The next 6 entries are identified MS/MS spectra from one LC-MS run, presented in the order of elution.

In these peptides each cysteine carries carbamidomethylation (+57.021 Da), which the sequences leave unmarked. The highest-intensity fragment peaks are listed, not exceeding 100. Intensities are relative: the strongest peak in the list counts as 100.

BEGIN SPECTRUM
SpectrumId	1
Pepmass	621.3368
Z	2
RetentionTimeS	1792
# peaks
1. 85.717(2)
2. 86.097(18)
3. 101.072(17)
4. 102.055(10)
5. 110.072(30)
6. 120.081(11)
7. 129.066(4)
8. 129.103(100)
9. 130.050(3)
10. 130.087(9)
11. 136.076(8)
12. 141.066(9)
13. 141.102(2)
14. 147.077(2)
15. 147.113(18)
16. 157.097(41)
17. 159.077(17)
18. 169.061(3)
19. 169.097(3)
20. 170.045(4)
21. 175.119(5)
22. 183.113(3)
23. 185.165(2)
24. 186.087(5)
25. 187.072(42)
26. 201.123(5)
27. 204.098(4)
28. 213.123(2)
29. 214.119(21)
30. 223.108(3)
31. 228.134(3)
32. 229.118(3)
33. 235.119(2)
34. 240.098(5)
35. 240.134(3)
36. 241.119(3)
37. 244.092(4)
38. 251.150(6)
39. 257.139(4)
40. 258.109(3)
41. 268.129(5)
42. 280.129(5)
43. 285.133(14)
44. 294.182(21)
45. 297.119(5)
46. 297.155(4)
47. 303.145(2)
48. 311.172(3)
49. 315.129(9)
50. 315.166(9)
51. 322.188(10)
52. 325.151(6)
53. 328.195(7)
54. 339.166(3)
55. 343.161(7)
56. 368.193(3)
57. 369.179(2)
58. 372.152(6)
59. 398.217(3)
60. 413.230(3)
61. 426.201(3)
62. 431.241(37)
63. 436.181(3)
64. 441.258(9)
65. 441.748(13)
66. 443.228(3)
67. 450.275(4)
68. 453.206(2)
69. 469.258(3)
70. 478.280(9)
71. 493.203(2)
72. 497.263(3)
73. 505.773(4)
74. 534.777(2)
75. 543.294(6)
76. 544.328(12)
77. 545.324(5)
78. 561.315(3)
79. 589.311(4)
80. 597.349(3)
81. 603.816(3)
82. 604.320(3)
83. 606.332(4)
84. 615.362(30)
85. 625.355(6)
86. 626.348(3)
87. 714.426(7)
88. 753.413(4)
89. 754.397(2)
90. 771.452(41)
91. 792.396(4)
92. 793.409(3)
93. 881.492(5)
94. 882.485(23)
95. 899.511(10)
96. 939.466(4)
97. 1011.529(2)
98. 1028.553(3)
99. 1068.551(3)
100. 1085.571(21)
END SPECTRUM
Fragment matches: 147.113 is y1 | 294.182 is y2 | 431.241 is y3 | 544.328 is y4 | 615.362 is y5 | 714.426 is y6 | 771.452 is y7 | 899.511 is y8 | 1028.553 is y9 | 1085.571 is y10 | 543.294 is y10 2+ | 157.097 is b2 | 214.119 is b3 | 343.161 is b4 | 130.087 is y1-NH3 | 413.230 is y3-H2O | 882.485 is y8-NH3 | 441.748 is y8-NH3 2+ | 1011.529 is y9-NH3 | 505.773 is y9-H2O 2+ | 1068.551 is y10-NH3 | 534.777 is y10-NH3 2+ | 325.151 is b4-H2O | 453.206 is b5-H2O | 129.103 is a2 | 315.166 is a4 | 159.077 is internal-GE-CO | 169.061 is internal-GE-H2O | 186.087 is internal-QG | 187.072 is internal-GE | 228.134 is internal-GVA | 240.098 is internal-EQ-H2O | 251.150 is internal-LH | 257.139 is internal-HF-CO | 258.109 is internal-EQ | 285.133 is internal-HF | 297.119 is internal-GEQ-H2O | 315.129 is internal-GEQ | 322.188 is internal-ALH | 372.152 is internal-GEQG | 398.217 is internal-LHF | 469.258 is internal-ALHF | 86.097 is immonium L/I | 101.072 is immonium Q | 102.055 is immonium E | 110.072 is immonium H | 120.081 is immonium F
ID: GVGEQGVALHFK [0.99]
Elemental formula: C56H88N16O16 | Theoretical neutral mass: 1240.6564 Da | Error: +2.1 ppm | Bonds covered: 10 of 11

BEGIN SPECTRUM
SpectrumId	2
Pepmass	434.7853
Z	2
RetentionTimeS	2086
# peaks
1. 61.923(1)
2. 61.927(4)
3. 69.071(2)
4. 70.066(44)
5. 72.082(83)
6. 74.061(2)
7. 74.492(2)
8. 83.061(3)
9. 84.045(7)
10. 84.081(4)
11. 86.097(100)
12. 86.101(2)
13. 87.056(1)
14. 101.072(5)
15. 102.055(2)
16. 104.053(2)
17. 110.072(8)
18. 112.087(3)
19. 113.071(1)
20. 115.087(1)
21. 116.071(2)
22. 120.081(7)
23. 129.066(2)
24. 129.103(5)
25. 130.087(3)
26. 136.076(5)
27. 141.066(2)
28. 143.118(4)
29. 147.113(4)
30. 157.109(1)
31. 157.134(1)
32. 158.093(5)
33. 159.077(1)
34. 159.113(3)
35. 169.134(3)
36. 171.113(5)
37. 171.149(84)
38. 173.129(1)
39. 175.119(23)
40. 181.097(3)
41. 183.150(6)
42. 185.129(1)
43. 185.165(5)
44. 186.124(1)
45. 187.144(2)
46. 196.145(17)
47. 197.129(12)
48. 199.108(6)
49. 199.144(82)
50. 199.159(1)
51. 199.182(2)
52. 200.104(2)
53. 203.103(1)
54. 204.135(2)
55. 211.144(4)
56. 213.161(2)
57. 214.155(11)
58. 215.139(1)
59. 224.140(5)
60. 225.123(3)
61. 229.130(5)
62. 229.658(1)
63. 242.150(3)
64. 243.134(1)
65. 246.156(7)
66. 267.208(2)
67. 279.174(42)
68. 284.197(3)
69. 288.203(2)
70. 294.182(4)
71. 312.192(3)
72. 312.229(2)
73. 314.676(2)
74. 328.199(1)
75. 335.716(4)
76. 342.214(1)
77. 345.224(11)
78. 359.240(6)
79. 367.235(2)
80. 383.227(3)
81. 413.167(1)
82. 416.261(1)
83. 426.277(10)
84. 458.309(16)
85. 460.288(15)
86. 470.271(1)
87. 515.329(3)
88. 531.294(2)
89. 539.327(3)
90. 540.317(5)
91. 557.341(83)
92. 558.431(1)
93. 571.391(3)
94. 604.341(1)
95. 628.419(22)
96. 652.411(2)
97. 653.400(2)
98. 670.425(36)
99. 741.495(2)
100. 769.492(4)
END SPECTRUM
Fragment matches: 175.119 is y1 | 246.156 is y2 | 359.240 is y3 | 460.288 is y4 | 557.341 is y5 | 279.174 is y5 2+ | 670.425 is y6 | 335.716 is y6 2+ | 769.492 is y7 | 199.144 is b2 | 312.229 is b3 | 157.109 is y1-H2O | 158.093 is y1-NH3 | 229.130 is y2-NH3 | 342.214 is y3-NH3 | 539.327 is y5-H2O | 540.317 is y5-NH3 | 652.411 is y6-H2O | 653.400 is y6-NH3 | 171.149 is a2 | 157.134 is internal-IA-CO | 171.113 is internal-PT-CO | 181.097 is internal-PT-H2O | 183.150 is internal-LP-CO | 185.129 is internal-IA | 185.165 is internal-VL-CO | 187.144 is internal-TI-CO | 197.129 is internal-TI-H2O | 199.108 is internal-PT | 211.144 is internal-LP | 213.161 is internal-VL | 215.139 is internal-TI | 294.182 is internal-LPT-H2O | 312.192 is internal-LPT | 383.227 is internal-PTIA | 70.066 is immonium P | 72.082 is immonium V | 74.061 is immonium T | 86.097 is immonium L/I | 112.087 is immonium R-NH3
ID: VVLPTIAR [0.99]
Elemental formula: C40H73N11O10 | Theoretical neutral mass: 867.5542 Da | Error: +2.1 ppm | Bonds covered: 7 of 7

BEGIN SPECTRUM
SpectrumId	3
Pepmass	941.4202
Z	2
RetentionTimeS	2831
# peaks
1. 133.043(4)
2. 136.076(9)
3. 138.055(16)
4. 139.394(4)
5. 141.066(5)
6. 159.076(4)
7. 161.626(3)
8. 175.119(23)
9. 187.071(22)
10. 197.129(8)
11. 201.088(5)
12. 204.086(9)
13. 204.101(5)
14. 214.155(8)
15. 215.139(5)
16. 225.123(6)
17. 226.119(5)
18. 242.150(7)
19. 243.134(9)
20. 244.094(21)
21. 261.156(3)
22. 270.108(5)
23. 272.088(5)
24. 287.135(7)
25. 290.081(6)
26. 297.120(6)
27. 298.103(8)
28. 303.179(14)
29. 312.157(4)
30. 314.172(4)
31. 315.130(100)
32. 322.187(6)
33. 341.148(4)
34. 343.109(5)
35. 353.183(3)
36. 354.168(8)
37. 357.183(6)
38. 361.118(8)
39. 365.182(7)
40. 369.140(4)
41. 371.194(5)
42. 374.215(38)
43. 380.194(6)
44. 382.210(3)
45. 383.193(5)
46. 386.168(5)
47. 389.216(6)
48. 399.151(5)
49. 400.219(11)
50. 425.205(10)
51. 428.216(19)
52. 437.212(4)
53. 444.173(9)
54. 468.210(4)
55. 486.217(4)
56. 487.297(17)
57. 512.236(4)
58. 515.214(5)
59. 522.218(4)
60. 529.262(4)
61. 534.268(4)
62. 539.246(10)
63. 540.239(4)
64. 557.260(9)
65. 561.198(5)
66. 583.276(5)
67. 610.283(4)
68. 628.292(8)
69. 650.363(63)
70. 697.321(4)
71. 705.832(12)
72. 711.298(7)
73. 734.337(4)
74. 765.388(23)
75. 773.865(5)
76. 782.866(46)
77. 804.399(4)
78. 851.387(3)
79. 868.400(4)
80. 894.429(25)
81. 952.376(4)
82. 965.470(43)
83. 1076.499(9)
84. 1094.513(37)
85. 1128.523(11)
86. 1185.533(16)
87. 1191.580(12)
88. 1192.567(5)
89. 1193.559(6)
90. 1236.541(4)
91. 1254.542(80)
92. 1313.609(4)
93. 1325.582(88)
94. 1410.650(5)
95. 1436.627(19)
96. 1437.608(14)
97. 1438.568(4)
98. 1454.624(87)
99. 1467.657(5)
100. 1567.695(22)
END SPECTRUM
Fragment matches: 175.119 is y1 | 303.179 is y2 | 374.215 is y3 | 487.297 is y4 | 650.363 is y5 | 765.388 is y6 | 894.429 is y7 | 965.470 is y8 | 1094.513 is y9 | 1254.542 is y10 | 1325.582 is y11 | 1454.624 is y12 | 1567.695 is y13 | 187.071 is b2 | 315.130 is b3 | 428.216 is b4 | 557.260 is b5 | 628.292 is b6 | 1076.499 is y9-H2O | 1236.541 is y10-H2O | 1437.608 is y12-NH3 | 297.120 is b3-H2O | 298.103 is b3-NH3 | 539.246 is b5-H2O | 610.283 is b6-H2O | 159.076 is a2 | 287.135 is a3 | 400.219 is a4 | 529.262 is a5 | 201.088 is internal-EA | 214.155 is internal-QI-CO | 215.139 is internal-IE-CO | 225.123 is internal-IE-H2O | 242.150 is internal-QI | 243.134 is internal-IE | 244.094 is internal-DQ | 290.081 is internal-CE | 314.172 is internal-IEA | 343.109 is internal-EAC-H2O | 353.183 is internal-QIE-H2O | 361.118 is internal-EAC | 371.194 is internal-QIE | 486.217 is internal-DQIE | 133.043 is immonium C(cam) | 136.076 is immonium Y
ID: ADQIEACEAEDYLAQR [0.99]
Elemental formula: C77H120N22O31S | Theoretical neutral mass: 1880.8211 Da | Error: +2.5 ppm | Bonds covered: 14 of 15

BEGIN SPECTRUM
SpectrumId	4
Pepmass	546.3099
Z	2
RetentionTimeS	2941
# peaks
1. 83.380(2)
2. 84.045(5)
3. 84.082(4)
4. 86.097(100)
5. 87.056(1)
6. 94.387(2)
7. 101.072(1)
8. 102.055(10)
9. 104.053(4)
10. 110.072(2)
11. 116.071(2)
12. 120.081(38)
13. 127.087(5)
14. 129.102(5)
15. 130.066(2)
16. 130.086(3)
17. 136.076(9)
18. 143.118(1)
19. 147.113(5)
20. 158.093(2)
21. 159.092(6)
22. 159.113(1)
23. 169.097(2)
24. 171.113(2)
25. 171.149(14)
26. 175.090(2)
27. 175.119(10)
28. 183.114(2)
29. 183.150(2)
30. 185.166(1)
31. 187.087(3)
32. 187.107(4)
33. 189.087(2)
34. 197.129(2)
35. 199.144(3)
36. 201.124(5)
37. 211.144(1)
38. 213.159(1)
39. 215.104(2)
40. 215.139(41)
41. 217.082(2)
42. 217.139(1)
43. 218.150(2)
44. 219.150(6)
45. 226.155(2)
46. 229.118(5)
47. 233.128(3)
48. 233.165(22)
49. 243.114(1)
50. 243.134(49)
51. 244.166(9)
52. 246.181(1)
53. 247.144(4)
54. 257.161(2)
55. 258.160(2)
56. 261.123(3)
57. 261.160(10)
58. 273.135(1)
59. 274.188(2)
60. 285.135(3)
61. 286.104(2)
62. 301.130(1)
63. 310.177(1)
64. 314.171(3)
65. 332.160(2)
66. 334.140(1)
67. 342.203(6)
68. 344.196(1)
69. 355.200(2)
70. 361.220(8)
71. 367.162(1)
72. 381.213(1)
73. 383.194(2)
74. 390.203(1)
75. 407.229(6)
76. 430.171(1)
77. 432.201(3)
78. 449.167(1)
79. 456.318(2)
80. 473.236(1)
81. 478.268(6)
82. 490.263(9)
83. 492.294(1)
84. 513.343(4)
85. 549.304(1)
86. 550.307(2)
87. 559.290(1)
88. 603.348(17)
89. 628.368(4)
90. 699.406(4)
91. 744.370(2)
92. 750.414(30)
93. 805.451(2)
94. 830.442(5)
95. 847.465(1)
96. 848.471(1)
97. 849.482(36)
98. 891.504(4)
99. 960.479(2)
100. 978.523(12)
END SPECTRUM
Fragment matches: 175.119 is y1 | 274.188 is y2 | 361.220 is y3 | 490.263 is y4 | 603.348 is y5 | 750.414 is y6 | 849.482 is y7 | 978.523 is y8 | 243.134 is b2 | 342.203 is b3 | 158.093 is y1-NH3 | 257.161 is y2-NH3 | 344.196 is y3-NH3 | 473.236 is y4-NH3 | 215.139 is a2 | 159.113 is internal-SV-CO | 169.097 is internal-SV-H2O | 187.107 is internal-SV | 189.087 is internal-ES-CO | 201.124 is internal-EV-CO | 217.082 is internal-ES | 219.150 is internal-VF-CO | 229.118 is internal-EV | 233.165 is internal-FL-CO | 247.144 is internal-VF | 261.160 is internal-FL | 390.203 is internal-FLE | 84.045 is immonium E-H2O | 86.097 is immonium L/I | 102.055 is immonium E | 120.081 is immonium F
ID: IEVFLESVR [0.99]
Elemental formula: C50H82N12O15 | Theoretical neutral mass: 1090.6023 Da | Error: +2.7 ppm | Bonds covered: 8 of 8
Probable co-eluting peptide: VVDLLAPYAK (2+, m/z 544.82): 147.113 is y1 | 199.144 is b2 | 218.150 is y2 | 314.171 is b3 | 381.213 is y3 | 478.268 is y4 | 549.304 is y5

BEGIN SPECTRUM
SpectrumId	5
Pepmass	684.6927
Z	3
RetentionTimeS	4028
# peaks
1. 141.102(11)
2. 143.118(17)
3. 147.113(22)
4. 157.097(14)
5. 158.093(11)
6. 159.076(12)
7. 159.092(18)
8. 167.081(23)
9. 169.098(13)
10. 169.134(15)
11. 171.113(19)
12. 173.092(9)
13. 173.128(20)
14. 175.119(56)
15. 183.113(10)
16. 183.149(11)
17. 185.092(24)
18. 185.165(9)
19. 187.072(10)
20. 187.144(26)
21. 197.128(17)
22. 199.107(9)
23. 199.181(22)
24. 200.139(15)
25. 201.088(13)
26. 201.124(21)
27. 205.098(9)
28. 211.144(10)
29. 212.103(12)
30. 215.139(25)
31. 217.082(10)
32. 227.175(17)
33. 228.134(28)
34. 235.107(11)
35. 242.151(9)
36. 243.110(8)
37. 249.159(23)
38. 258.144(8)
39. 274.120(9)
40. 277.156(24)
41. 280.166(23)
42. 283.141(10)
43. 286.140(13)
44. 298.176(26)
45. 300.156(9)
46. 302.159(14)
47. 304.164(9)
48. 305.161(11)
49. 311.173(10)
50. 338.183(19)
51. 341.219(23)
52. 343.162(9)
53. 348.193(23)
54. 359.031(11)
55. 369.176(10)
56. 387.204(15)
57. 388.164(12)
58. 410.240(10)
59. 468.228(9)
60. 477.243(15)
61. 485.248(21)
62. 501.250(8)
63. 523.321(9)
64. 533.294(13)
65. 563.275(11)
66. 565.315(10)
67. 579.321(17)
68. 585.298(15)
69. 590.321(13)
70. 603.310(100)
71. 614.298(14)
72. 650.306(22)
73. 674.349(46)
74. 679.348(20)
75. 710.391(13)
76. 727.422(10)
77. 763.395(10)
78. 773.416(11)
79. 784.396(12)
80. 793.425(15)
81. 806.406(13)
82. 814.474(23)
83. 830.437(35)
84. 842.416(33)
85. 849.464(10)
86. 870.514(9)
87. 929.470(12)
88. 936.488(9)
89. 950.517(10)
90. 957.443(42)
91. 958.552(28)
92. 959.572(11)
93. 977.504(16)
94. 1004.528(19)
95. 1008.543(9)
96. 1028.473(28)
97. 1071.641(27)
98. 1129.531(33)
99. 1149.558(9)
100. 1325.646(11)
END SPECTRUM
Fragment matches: 175.119 is y1 | 338.183 is y2 | 565.315 is y4 | 679.348 is y5 | 842.416 is y6 | 957.443 is y7 | 1028.473 is y8 | 1129.531 is y9 | 1325.646 is y11 | 227.175 is b2 | 341.219 is b3 | 727.422 is b6 | 158.093 is y1-NH3 | 710.391 is b6-NH3 | 199.181 is a2 | 280.166 is internal-PVT-H2O | 298.176 is internal-PVT | 387.204 is internal-LCL | 388.164 is internal-NLC | 501.250 is internal-LNLC
ID: ILNLCLPVTADYNQVYR [0.99]
Elemental formula: C92H146N24O27S | Theoretical neutral mass: 2051.0510 Da | Error: +2.6 ppm | Bonds covered: 11 of 16

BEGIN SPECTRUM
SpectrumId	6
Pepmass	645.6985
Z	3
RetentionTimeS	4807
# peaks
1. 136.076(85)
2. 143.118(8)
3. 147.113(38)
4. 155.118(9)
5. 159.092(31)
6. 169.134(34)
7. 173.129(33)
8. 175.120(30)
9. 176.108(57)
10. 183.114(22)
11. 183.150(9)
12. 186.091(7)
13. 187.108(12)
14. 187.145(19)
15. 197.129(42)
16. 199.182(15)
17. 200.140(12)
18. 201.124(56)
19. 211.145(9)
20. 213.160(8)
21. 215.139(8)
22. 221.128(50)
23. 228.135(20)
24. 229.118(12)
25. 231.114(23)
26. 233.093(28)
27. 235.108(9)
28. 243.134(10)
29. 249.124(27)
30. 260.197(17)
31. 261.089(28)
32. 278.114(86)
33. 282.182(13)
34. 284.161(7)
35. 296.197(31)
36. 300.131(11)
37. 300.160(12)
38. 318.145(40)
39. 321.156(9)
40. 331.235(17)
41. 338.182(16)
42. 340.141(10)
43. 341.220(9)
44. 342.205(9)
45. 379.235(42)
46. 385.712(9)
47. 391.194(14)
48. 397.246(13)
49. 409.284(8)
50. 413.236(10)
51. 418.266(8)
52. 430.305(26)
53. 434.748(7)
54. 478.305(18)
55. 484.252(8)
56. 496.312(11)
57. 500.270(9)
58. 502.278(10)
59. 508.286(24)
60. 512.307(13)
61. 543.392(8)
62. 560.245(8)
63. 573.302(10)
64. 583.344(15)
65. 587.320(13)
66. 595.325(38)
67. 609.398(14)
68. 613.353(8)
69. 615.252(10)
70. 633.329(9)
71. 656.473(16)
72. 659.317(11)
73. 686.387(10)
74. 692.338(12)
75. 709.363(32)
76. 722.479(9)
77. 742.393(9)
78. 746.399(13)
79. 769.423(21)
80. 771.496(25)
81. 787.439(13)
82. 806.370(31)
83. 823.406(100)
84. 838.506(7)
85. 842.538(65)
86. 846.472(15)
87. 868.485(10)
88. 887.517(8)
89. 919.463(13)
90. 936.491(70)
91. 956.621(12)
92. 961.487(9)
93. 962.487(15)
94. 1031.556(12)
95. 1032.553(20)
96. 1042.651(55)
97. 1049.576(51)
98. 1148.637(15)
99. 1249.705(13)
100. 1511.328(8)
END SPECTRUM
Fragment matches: 175.120 is y1 | 338.182 is y2 | 508.286 is y4 | 595.325 is y5 | 709.363 is y6 | 823.406 is y7 | 936.491 is y8 | 1049.576 is y9 | 1148.637 is y10 | 1249.705 is y11 | 278.114 is b2 | 391.194 is b3 | 587.320 is b5 | 686.387 is b6 | 787.439 is b7 | 321.156 is y2-NH3 | 692.338 is y6-NH3 | 806.370 is y7-NH3 | 919.463 is y8-NH3 | 1031.556 is y9-H2O | 1032.553 is y9-NH3 | 261.089 is b2-NH3 | 769.423 is b7-H2O | 868.485 is b8-H2O | 296.197 is internal-PVV | 341.220 is internal-IIN | 397.246 is internal-PVVT | 409.284 is internal-LPVV | 496.312 is internal-PVVTV | 609.398 is internal-PVVTVI | 136.076 is immonium Y
ID: YNLPVVTVIINNSGIYR [0.99]
Elemental formula: C89H143N23O25 | Theoretical neutral mass: 1934.0625 Da | Error: +5.7 ppm | Bonds covered: 13 of 16

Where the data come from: The runs appear to be proteomic (1 µg total) injections of what may be sand samples, possibly extracted with acetic acid. They fall into two groups (e1 and e2) with three runs each. The sample was digested using trypsin. The peptide ions were fragmented by HCD.